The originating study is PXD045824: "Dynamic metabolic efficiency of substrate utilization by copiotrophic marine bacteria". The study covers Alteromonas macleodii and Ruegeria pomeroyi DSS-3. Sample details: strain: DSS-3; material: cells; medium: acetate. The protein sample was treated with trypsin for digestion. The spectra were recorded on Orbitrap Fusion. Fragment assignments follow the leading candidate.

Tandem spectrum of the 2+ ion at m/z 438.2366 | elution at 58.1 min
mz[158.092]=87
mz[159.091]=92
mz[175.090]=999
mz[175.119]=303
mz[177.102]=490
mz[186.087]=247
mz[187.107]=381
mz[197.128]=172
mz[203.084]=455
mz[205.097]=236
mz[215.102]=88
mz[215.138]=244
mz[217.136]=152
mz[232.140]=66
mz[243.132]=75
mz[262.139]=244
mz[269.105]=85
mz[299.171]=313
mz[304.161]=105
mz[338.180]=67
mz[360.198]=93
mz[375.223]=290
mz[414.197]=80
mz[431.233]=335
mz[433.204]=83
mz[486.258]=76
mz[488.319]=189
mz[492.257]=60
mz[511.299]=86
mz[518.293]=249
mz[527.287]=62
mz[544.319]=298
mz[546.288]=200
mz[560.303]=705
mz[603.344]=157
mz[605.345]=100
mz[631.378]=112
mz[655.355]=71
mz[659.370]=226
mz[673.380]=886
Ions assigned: 262.139 y2, 375.223 y3, 560.303 y5, 673.380 y6, 203.084 b2, 486.258 y4-NH3, 175.090 a2, 299.171 internal-IGQ, 414.197 internal-GQLD
Putative peptide: AMIGQLDK
Reliability: 0.98
Mods: none
Monoisotopic mass: 874.4582 Da
Matched intensity: 44%
Backbone bonds with an ion: 4 of 7
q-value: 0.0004
Protein: Nif-specific regulatory protein (ntrX, Q5LRP0)
Position in protein: 150-157
Organism: Ruegeria pomeroyi
Measured neutral mass: 874.459 Da